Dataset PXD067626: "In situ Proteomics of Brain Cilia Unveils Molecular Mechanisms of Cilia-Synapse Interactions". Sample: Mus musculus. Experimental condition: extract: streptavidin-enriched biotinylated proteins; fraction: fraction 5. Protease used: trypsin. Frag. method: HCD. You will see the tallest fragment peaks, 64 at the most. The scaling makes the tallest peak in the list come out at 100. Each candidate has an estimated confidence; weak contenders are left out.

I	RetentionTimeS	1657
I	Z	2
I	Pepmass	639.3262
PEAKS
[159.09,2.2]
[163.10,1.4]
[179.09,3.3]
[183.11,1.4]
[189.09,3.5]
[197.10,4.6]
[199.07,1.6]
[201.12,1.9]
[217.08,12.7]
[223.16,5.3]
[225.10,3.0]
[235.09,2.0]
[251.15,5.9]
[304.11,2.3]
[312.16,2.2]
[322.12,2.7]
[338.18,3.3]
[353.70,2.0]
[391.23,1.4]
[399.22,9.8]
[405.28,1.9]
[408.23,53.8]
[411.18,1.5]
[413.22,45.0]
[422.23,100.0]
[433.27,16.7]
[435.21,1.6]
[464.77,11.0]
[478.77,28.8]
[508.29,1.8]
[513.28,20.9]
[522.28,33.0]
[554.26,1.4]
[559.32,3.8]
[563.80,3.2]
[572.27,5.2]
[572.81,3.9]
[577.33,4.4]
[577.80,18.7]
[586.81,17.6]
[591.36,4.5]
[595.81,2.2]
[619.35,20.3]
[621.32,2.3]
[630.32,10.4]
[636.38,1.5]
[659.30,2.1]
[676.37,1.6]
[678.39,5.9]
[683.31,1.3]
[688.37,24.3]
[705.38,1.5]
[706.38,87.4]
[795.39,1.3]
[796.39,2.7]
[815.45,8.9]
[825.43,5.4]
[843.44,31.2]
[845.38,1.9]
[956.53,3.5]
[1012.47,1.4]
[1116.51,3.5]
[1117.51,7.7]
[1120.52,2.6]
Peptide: [TMTpro]-QWSHISES
Probability correct: 99%
Modified residues: a TMTpro tag on the N-terminus | Elemental formula: C50[13C]7H85N13[15N]2O18 | Theoretical neutral mass: 1276.6373 Da | Intensity explained: 80% | Bonds covered: 7 of 7 | Protein: Peripheral plasma membrane protein CASK (Cask, O70589) | Residues: 241-248 | Species: Mus musculus | Order not fixed by the main ion series: none
Annotated peaks: immonium W (159.09) | int IS-H2O (183.11) | int SH-CO (197.10) | int IS (201.12) | y2-H2O (217.08) | int HI-CO (223.16) | int SH (225.10) | y2 (235.09) | int HI (251.15) | y3-H2O (304.11) | y3 (322.12) | int SHI (338.18) | a1 (405.28) | int WSH (411.18) | b4-H2O(2+) (413.22) | b4(2+) (422.23) | b1 (433.27) | y4 (435.21) | b5(2+) (478.77) | b6-H2O(2+) (513.28) | b6(2+) (522.28) | y5-H2O (554.26) | y5 (572.27) | b7-H2O(2+) (577.80) | b7(2+) (586.81) | a2 (591.36) | b2 (619.35) | p-H2O(2+) (630.32) | y6 (659.30) | a3 (678.39) | b3-H2O (688.37) | b3 (706.38) | a4 (815.45) | b4-H2O (825.43) | b4 (843.44) | y7 (845.38) | b5 (956.53)